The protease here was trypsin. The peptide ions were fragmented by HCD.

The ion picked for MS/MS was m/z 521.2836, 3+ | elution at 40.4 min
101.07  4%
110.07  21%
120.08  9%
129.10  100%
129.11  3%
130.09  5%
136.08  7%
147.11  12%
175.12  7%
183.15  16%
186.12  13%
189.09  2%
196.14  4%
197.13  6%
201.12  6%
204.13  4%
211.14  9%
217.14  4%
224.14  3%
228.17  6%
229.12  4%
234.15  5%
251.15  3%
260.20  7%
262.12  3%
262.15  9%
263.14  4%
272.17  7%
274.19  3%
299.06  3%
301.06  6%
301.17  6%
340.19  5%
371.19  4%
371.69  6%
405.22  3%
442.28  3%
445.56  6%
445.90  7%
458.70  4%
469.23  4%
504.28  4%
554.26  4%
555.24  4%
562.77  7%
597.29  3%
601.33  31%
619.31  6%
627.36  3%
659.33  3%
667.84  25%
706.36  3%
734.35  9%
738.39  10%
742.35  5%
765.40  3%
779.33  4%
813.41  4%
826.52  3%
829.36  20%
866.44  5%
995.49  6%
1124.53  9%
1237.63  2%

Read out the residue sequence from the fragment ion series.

The 3+ precursor at m/z 521.2836 corresponds to a neutral mass of 1560.829 Da.

From a start of water plus a proton (19.018), the y ions read from the C-terminal end:
y1 175.12: +156.10 = R
y2 262.15: +87.03 = S
y4 504.28: +242.13 = maybe E + L/I, or K + N; order not shown
y5 601.33: +97.05 = P
y6 738.39: +137.06 = H
y7 866.44: +128.05 = Q
y8 995.49: +129.05 = E
y9 1124.53: +129.04 = E
y10 1237.63: +113.10 = L/I
Last y -> MH+ (whole peptide): 324.21 = an unresolved gap

Combined: [324.21 Da]LEEQHP[242.13 Da]SR. These steps give only the mass of each gap. Leu and Ile weigh the same, so both are written L.

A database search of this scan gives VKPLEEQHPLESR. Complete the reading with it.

VKP weighs 324.216, for the gap of 324.21.
LE weighs 242.127, for the gap of 242.13.
The peptide's calculated mass is 1560.826 Da.

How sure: 0.99
Ions assigned:
mz,ion
601.33,y5
667.84,y11++
110.07,immonium H
738.39,y6
211.14,b2-NH3
1124.53,y9
262.15,y2
734.35,int. PLEEQH
175.12,y1
445.90,y11+++ isotope
562.77,y9++
619.31,y10++
301.17,y5++
228.17,b2
445.56,y11+++
995.49,y8
340.19,b6-NH3++
866.44,y7
101.07,immonium Q
554.26,y9-NH3++
469.23,int. PLEE
504.28,y4
597.29,int. PLEEQ
659.33,y11-NH3++
129.11,immonium R
1237.63,y10